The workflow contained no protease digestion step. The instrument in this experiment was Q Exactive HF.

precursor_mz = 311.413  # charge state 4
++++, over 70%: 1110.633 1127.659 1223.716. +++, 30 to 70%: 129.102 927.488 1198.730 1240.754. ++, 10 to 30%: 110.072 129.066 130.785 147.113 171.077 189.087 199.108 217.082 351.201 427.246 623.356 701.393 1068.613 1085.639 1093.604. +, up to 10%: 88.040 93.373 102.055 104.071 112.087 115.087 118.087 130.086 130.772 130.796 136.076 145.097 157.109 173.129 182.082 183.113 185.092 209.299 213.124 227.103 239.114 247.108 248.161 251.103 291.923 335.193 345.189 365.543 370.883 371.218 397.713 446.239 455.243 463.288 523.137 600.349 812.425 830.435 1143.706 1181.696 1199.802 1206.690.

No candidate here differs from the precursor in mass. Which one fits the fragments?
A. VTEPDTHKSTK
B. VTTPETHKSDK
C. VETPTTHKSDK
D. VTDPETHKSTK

Best fit: D
b and y ions matched to peaks: 7 for A, 1 for B, 1 for C and 9 for D.

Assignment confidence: near certain
Marked peaks: Imm-D 88.040, Imm-E 102.055, Imm-H 110.072, y1-H2O 129.102, y1-NH3 130.086, y1 147.113, a2 173.129, b2-H2O 183.113, y2 248.161, y3 335.193, y6^2+ 351.201, y8-H2O^2+ 455.243, y4 463.288, y5 600.349, y6 701.393, y7-H2O 812.425, y7 830.435, y8 927.488